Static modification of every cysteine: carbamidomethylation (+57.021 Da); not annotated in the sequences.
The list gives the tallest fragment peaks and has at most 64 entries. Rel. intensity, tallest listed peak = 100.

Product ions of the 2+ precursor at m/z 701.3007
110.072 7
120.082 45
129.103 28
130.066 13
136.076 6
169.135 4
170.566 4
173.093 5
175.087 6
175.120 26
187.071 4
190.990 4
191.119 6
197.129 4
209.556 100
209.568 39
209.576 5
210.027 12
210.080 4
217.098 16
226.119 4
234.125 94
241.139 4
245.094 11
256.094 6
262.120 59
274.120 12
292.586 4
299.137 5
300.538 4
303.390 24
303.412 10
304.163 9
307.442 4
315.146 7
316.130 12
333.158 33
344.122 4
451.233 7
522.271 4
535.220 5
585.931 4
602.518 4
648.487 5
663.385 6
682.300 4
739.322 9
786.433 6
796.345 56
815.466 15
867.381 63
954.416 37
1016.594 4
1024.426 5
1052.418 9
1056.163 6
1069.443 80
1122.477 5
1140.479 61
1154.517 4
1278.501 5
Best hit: NFAN(+0.98)SAGGCAFER
Assignment confidence: high, 99%
Alternative assignments: -
Modifications: deamidation on N4 | Chemical formula: C58H84N18O21S | Explained intensity: 61% | Cleavages seen: 11 of 12 | Protein's organism: Drosophila melanogaster
Ion assignments:
imm. F: 120.082
y1: 175.120
internal AN(+0.98): 187.071
a2: 234.125
b2-NH3: 245.094
b2: 262.120
y2: 304.163
b3-H2O: 315.146
b3-NH3: 316.130
b3: 333.158
y3: 451.233
y4: 522.271
b5: 535.220
y5: 682.300
y6: 739.322
y7: 796.345
y8: 867.381
y9: 954.416
y10-NH3: 1052.418
y10: 1069.443
y11-H2O: 1122.477
y11: 1140.479

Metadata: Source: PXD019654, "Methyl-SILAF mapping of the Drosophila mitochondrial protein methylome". Material from Drosophila melanogaster was analysed. The proteins underwent trypsin digestion. The spectra were recorded with HCD fragmentation.